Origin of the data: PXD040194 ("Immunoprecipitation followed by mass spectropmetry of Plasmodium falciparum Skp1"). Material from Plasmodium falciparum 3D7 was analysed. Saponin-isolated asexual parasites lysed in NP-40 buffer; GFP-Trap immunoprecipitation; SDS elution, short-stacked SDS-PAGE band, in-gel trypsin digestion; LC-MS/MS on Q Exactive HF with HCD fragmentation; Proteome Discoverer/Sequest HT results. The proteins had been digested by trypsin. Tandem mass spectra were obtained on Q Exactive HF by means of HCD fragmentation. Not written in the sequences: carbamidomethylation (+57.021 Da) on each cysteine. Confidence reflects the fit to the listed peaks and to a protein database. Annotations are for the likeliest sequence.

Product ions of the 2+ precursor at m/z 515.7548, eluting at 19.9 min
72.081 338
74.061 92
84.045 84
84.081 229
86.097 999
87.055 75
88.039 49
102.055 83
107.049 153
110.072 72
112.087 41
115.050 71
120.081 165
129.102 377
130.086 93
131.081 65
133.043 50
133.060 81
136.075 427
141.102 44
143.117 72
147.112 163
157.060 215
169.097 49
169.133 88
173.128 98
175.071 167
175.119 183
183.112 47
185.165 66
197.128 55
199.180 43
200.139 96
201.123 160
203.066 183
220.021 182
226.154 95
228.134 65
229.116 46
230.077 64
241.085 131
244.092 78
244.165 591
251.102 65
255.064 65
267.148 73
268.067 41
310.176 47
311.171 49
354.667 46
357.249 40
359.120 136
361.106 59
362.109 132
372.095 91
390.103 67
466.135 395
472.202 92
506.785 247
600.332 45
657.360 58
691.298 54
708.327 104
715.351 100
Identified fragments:
y1: 147.112
y2: 244.165
y3: 357.249
y5: 600.332
b2: 203.066
y1-H2O: 129.102
y1-NH3: 130.086
y2-H2O: 226.154
a2: 175.071
DNE internal: 359.120
LDNE internal: 472.202
Imm-E-H2O: 84.045
Imm-K-NH3: 84.081
Imm-L/I: 86.097
Imm-N: 87.055
Imm-D: 88.039
Imm-E: 102.055
ID: SDLDNEIPK
ID confidence: very strong, 99%
PTMs: none
Chemical formula: C43H71N11O18
Monoisotopic mass: 1029.4979 Da
Mass error: -2.7 ppm
Share of listed intensity explained: 41%
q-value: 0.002
Protein match: Nucleosome assembly protein (PF3D7_0919000, Q8I2W3)
Species: Plasmodium falciparum
Order taken from the database: S1-D2, L3-D4, N5-E6